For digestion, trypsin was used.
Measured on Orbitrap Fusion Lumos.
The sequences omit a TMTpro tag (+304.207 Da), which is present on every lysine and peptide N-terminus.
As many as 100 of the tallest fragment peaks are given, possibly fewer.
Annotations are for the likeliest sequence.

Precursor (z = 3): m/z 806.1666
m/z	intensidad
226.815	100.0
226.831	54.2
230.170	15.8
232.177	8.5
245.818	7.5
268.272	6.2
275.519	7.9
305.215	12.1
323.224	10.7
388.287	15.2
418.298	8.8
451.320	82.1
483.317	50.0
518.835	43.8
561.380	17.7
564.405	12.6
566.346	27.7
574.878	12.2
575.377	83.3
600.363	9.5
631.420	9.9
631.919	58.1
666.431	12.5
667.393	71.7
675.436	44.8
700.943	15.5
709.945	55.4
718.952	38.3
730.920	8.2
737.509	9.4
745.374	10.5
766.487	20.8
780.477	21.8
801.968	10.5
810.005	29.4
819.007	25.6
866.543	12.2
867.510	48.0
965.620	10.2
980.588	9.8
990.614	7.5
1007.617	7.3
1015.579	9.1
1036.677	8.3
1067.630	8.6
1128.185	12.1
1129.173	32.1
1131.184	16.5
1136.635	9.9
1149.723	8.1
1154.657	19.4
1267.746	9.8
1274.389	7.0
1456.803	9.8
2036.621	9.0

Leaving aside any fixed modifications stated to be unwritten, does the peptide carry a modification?
No modification to report.

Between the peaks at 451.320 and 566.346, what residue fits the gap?
A gap of 115.026 fits aspartate (D), residue mass 115.027.

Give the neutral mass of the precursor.
Multiplying (m/z − 1.00728) by 3 gives a neutral mass of 2415.478 Da.

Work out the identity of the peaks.
y1 +K (451.320), y2 +D (566.346), y3 +T (667.393), y4 +I (780.477), y5 +S (867.510), y6 +L (980.588), y7 +S (1067.630), y8 +S (1154.657), y9 +I (1267.746), b1 +K (737.509), b3 +ID (965.620), b3(2+) (483.317), b4(2+) +A (518.835), b5(2+) +I (575.377), b6(2+) +I (631.919), b7(2+) +S (675.436), b8(2+) +S (718.952), b10(2+) +LS (819.007), y8-H2O (1136.635), b7-H2O(2+) (666.431), b8-H2O(2+) (709.945), b9-H2O(2+) (766.487), b10-H2O(2+) (810.005), b11-H2O(2+) (866.543), intact tag (305.215)

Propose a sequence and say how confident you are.
KIDAIISSLSITDK - 99%

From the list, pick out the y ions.
y1, y2, y3, y4, y5, y6, y7, y8 and y9.

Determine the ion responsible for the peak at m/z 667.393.
The peak at m/z 667.393 is y3: the last 3 residues (TDK), charge 1+.

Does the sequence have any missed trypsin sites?
1 in total, after K1.

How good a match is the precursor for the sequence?
Error +0.4 ppm vs. calculated m/z 806.1663.